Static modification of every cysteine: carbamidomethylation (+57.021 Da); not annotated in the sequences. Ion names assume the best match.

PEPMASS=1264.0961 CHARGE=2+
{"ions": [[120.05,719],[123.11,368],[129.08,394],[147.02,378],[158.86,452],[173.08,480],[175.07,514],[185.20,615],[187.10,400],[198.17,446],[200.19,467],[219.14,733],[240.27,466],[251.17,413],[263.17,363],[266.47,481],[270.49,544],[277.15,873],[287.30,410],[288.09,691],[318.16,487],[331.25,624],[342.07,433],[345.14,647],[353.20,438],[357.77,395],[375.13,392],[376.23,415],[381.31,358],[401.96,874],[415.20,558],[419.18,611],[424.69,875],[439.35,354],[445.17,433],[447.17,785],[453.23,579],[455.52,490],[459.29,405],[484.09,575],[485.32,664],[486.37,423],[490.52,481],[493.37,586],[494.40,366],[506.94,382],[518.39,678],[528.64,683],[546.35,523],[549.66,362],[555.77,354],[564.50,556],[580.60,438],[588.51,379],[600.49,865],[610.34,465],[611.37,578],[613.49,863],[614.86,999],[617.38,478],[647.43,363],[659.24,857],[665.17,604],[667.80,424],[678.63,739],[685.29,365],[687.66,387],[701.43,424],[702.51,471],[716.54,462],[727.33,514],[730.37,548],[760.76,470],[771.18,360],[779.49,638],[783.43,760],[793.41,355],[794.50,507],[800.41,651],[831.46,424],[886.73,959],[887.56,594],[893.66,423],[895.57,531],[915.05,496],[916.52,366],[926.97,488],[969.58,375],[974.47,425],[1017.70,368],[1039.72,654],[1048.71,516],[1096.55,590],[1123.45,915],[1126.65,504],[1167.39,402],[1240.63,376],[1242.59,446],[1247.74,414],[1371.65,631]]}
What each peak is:
* 147.02 = y1
* 331.25 = y3
* 779.49 = y7
* 1123.45 = y11
* 318.16 = b3
* 447.17 = b4
* 546.35 = b5
* 659.24 = b6
* 730.37 = b7
* 831.46 = b8
* 120.05 = immonium F
Leading candidate: GIFEVLATSGDSNLGGDDFDDALAK (90%)
Chemical formula: C109H167N27O42 | Calculated mass: 2526.1762 Da | Precursor error: +0.6 ppm | Matched intensity: 13% | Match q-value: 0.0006 | From protein: Chaperone protein HscA (hscA, P57660) | Position in protein: 215-239 | Residues whose order the peaks leave open: G1-F3, S9-L14, G15-D18, F19-A22, L23-A24

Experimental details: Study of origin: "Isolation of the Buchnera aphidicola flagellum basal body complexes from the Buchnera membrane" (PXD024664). Biological source: Buchnera aphidicola str. APS (Acyrthosiphon pisum). Sample details: strain: APS (symbiont of Acyrthosiphon pisum); material: Buchnera cells isolated from pea aphids; host: Acyrthosiphon pisum line LSR1, 4th instar. Digestion enzyme: trypsin. Instrument of acquisition: Orbitrap Fusion. Fragment m/z values are accurate only to about 0.5.